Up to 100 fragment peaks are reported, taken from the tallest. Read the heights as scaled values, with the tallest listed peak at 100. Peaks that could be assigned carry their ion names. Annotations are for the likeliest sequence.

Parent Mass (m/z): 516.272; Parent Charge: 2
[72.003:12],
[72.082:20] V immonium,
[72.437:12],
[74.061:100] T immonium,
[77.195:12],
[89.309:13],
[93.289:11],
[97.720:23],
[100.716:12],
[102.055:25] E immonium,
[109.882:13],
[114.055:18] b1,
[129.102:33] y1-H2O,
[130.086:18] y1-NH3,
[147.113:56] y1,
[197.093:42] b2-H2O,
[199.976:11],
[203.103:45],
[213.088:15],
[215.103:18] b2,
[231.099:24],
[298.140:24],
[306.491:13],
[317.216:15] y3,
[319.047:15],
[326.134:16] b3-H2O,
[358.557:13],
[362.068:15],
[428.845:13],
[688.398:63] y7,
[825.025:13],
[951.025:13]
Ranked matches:
* (+42.01)-ATEGSVQAVK (prob. 0.99)
Chemical formula: C43H74N12O17
Monoisotopic mass: 1030.5295 Da
Intensity explained: 57%
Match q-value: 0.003
Protein match: Large ribosomal subunit protein uL30m (CHLRE_05g234659v5, A0A2K3DSP9)
Measured neutral mass: 1030.529 Da
Order not fixed by the main ion series: G4-Q7, A8-V9

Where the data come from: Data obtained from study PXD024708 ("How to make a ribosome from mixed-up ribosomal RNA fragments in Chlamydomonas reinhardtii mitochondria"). The sample under study is from Chlamydomonas reinhardtii. Protease for the digest: trypsin. Tandem mass spectra were obtained on Q Exactive.